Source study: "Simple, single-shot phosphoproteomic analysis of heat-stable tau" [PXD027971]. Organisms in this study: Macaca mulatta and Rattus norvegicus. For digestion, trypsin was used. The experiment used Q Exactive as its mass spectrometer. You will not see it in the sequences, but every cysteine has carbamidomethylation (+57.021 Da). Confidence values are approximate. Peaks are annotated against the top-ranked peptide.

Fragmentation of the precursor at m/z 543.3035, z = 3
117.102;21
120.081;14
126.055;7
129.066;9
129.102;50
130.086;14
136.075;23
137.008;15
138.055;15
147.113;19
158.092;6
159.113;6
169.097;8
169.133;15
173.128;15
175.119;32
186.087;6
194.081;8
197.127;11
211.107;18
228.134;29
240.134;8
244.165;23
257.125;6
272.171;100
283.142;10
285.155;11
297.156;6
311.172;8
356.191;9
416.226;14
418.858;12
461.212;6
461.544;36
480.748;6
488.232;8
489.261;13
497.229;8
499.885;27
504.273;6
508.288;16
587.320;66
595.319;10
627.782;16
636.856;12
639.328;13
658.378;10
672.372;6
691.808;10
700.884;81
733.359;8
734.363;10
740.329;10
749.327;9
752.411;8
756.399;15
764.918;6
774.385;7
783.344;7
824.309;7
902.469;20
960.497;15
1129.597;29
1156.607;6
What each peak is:
175.119 y1
272.171 y2
595.319 y5
489.261 y8++
587.320 y10++
636.856 y11++
672.372 y12++
700.884 y13++
764.918 y14++
228.134 b2
285.155 b3
356.191 b4
158.092 y1-NH3
480.748 y8-NH3++
1156.607 y10-NH3
756.399 y14-NH3++
211.107 b2-NH3
508.288 b10-H2O++
129.066 int. GA
169.133 int. VP-CO
186.087 int. QG
197.127 int. VP
257.125 int. QGA
Likeliest peptide: VQGAVPVPERPPEPR
Reliability: 0.99
Chemical formula: C72H118N22O21
Bond coverage: 9 of 14
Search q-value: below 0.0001